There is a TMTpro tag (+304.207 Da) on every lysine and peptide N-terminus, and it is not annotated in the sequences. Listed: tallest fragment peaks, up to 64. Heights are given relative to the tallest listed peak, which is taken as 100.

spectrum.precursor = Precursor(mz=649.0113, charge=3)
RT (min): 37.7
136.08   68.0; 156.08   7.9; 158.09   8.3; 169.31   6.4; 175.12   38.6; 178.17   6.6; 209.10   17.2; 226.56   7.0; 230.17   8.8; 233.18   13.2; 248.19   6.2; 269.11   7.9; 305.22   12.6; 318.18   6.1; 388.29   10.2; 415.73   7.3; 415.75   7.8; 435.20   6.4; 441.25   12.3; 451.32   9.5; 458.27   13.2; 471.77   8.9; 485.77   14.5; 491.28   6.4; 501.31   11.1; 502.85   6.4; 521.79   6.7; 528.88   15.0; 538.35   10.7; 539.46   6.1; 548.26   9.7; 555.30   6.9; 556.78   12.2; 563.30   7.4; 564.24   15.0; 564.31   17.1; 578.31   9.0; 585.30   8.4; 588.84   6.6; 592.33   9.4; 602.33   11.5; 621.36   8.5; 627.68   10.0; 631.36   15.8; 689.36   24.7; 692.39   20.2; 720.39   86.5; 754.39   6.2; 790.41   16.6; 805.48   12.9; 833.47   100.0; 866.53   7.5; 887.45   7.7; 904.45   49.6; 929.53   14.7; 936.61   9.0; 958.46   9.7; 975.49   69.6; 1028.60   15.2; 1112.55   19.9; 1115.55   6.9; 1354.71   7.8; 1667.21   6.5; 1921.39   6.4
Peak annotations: y1 +R (175.12), y4 +PSV (458.27), y6 +GS (602.33), y7 +S (689.36), y8 +T (790.41), y9 +N (904.45), y10 +A (975.49), y11 +H (1112.55), y11^2 (556.78), b2 +GE (491.28), b3 +T (592.33), b5 +GA (720.39), b6 +L (833.47), b7^2 +H (485.77), b9^2 +AN (578.31), y1-17 (158.09), y4-17 (441.25), y6-17 (585.30), y10-17 (958.46), y11-17^2 (548.26), a5 (692.39), a6 (805.48), HA internal (209.10), cleaved tag (305.22)
Candidates, best first:
1) GETGALHANTSGSPSVR 99%
Modified residues: only the fixed ones | Molecular formula: C74[13C]7H134N24[15N]2O29 | Monoisotopic mass: 1943.9986 Da | Mass error: +6.9 ppm | Matched intensity: 59% | Bond coverage: 11 of 16 | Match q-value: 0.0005 | Source protein: Ubiquinone biosynthesis O-methyltransferase, mitochondrial (Coq3, Q8BMS4) | Protein's organism: Mus musculus | Measured neutral mass: 1944.012 Da

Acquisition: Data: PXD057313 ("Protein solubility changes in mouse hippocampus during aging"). This one is from Mus musculus. Hippocampal tissue fractions run on short gels, in-gel trypsin digestion, TMT18-plex labelling, pooled, basic pH RP fractionation, nano C18 90 min gradient LC-MS/MS on Orbitrap Exploris 480, data-dependent HCD. The sample: run type: fraction series; material: hippocampus; fraction: 27. The protease here was trypsin. Spectra were acquired by HCD fragmentation; the instrument was Orbitrap Exploris 480.